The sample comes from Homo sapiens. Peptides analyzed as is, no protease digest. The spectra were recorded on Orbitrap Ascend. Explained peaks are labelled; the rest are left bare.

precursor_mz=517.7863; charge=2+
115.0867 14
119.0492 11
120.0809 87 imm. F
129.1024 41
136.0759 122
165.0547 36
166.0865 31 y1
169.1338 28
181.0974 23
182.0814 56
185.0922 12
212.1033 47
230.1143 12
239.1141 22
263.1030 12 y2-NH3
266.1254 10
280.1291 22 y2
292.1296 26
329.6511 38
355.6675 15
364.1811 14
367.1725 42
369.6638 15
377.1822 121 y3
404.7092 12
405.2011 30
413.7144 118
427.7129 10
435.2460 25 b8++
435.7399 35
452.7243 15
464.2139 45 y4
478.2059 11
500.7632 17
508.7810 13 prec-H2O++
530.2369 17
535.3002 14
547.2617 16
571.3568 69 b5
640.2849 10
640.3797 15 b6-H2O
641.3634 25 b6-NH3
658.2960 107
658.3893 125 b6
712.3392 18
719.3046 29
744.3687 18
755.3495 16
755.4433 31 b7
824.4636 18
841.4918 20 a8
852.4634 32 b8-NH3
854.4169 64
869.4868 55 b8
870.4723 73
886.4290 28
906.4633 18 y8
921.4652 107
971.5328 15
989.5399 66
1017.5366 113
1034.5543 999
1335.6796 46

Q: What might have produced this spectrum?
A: KKSNISPNF
Match probability: 0.99
Likely interfering peptide: YQTHQPVY/2 at m/z 518.25, with 182.08 y1; 292.13 b2; 530.24 b4; 658.30 b5; 744.37 y6; 755.35 b6; 854.42 b7